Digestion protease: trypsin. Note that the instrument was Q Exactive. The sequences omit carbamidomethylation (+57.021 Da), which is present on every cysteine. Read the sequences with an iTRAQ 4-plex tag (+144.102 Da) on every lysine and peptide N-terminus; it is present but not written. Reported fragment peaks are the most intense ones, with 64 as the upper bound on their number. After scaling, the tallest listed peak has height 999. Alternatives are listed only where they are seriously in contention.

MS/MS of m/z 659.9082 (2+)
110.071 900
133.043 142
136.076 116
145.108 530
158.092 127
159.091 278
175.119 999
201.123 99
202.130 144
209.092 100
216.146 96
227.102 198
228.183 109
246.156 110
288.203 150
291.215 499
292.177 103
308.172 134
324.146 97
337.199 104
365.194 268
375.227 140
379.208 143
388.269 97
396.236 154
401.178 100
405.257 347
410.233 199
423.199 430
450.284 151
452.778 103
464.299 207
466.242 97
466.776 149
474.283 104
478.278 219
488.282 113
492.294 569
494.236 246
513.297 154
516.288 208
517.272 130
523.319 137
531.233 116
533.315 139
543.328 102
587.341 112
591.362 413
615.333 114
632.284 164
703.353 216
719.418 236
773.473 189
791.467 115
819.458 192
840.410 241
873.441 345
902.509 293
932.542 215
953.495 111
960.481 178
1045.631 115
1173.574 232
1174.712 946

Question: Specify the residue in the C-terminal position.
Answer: Arginine, written R.

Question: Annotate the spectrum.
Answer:
y1: 175.119
y6: 773.473
y7: 902.509
b4: 819.458
b4²⁺: 410.233
b5: 932.542
b5²⁺: 466.776
b6: 1045.631
b6²⁺: 523.319
y1-NH3: 158.092
a4: 791.467
imm(W): 159.091
intact tag: 145.108

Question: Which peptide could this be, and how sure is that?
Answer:
* KESWILVR [very strong]